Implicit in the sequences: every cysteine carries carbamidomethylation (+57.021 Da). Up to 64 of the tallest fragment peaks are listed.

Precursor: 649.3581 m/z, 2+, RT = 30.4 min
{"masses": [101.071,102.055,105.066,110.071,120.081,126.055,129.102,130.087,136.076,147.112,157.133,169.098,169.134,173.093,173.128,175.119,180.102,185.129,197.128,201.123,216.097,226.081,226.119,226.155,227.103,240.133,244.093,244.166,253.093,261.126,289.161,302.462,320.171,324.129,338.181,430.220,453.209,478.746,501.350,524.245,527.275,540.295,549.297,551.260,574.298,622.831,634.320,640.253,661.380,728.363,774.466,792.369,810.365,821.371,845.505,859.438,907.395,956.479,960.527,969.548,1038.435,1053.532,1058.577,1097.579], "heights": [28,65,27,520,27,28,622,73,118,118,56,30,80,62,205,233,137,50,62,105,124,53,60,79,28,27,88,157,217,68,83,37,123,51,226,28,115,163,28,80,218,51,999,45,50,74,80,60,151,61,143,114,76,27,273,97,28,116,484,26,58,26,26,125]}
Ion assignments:
ion	m/z
y1 +R	175.12
y4 +VVK	501.35
y5 +C	661.38
y6 +L	774.47
y7 +A	845.51
y8 +D	960.53
y9 +H	1097.58
y9(2+)	549.30
b2 +SI	201.12
b3 +H	338.18
b4 +D	453.21
b5 +A	524.25
y9-18(2+)	540.30
b3-18	320.17
a2	173.13
AL-28 internal	157.13
AL internal	185.13
HD internal	253.09
HDA internal	324.13
immonium H	110.07
Leading candidate: SIHDALCVVKR, probability 99%
Modifications: only the fixed ones | Molecular formula: C55H96N18O16S | Monoisotopic mass: 1296.6972 Da | Precursor mass error: +3.4 ppm | Explained intensity: 54% | Bonds covered: 7 of 10 | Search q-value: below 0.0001 | Neutral mass: 1296.702 Da | Residues whose order the peaks leave open: S1-I2, V8-K10

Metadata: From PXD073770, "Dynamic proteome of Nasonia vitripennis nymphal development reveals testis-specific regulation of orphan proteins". The sample derives from Nasonia vitripennis. Cleaved with trypsin. The mass spectrometer used for acquisition was Q Exactive HF.